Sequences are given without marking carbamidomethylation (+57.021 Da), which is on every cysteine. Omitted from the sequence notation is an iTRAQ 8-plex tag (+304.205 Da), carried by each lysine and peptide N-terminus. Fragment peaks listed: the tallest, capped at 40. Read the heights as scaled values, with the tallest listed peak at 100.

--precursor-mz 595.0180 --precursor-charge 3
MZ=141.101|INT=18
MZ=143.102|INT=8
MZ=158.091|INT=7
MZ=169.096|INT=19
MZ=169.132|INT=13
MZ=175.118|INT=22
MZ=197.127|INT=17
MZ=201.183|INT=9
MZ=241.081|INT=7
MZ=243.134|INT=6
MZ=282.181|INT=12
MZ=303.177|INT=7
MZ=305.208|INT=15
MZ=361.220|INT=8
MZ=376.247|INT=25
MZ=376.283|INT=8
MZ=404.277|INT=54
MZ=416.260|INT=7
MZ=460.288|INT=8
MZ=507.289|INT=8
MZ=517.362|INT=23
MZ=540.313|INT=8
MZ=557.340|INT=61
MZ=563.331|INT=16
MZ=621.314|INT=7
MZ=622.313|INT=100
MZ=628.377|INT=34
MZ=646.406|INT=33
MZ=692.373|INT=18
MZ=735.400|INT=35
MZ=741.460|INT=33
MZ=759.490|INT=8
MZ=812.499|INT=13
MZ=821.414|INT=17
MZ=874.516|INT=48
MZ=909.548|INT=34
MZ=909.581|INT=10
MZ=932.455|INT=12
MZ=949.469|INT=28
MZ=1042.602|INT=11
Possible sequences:
1. VLELDPALAPVVSR	fairly confident, 90%
Modified residues: only the fixed ones
Precursor error: -13.2 ppm
Explained intensity: 60%
Bond coverage: 12 of 13
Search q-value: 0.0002
Source protein: AH receptor-interacting protein (Aip, O08915)
Protein positions: 291-304
Species: Mus musculus
Measured neutral mass: 1782.032 Da
Matched peaks: 175.118 = y1, 361.220 = y3, 460.288 = y4, 557.340 = y5, 628.377 = y6, 741.460 = y7, 812.499 = y8, 909.548 = y9, 404.277 = b1, 517.362 = b2, 646.406 = b3, 759.490 = b4, 874.516 = b5, 1042.602 = b7, 158.091 = y1-NH3, 540.313 = y5-NH3, 376.283 = a1, 141.101 = internal-PA-CO, 169.096 = internal-PA, 169.132 = internal-PV-CO, 197.127 = internal-PV, 243.134 = internal-LE, 282.181 = internal-PAL

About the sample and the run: Species: Mus musculus. Sample details: material: cultured fibroblast cells; time: 24 h treatment; medium: DMEM with 10% fetal bovine serum; mixed in run: normal NIH-3T3 and Ras-transformed NIH-3T3 cells treated with vehicle (DMSO), geldanamycin, PU-H71 or pochoxime A. Proteolysis was carried out with trypsin. The instrument used was TripleTOF 5600.